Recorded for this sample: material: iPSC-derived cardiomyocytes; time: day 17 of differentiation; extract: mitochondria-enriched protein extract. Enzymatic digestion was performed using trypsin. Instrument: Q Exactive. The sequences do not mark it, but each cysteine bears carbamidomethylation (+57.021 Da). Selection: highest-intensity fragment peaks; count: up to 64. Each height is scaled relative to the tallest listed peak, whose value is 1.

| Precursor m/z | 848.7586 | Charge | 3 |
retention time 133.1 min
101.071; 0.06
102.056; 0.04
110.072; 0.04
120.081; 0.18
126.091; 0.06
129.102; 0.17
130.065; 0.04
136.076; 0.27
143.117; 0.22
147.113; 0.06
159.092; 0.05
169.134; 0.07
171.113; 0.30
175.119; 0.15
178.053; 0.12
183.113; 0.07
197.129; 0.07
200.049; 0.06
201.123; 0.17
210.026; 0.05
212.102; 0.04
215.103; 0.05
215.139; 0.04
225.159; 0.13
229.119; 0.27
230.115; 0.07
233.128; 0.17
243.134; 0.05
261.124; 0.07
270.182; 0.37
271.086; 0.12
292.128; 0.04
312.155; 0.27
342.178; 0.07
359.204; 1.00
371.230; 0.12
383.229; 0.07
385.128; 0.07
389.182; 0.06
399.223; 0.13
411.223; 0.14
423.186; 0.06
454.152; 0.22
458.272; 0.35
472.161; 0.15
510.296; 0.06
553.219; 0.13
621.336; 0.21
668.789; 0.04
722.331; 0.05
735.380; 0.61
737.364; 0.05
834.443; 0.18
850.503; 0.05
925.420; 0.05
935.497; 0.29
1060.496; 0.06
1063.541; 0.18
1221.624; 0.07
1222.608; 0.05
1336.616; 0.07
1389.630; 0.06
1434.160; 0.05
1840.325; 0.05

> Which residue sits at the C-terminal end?
It is arginine (R).

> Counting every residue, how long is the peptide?
A total of 24 residues.

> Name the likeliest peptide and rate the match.
GLVEPVDVVDNADGTQTVNYVPSR (99%)

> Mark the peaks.
y3 359.204, y6 735.380, b3 270.182, y4 458.272, b2 171.113, y8 935.497, int. PVD 312.155, immonium Y 136.076, int. VE 229.119, a2 143.117, y5 621.336, y7 834.443, int. TV 201.123, y1 175.119, int. PVDV 411.223, b4 399.223, a4 371.230, int. TV-H2O 183.113, int. PV-CO 169.134, int. TQ 230.115, int. PV 197.129, y11 1221.624, y3-NH3 342.178, int. PVDVV 510.296, immonium Q 101.071, int. VD 215.103, int. TQ-H2O 212.102, immonium E 102.056

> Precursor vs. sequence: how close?
The error is +1.4 ppm, given a calculated m/z of 848.7574.

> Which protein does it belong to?
Filamin-A (FLNA, P21333, Homo sapiens), residues 1492 to 1515 (other genes whose proteins hold it: 1).

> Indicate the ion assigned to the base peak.
Ion: y3. m/z: 359.204. Corresponds to the last 3 residues (PSR), charge 1+.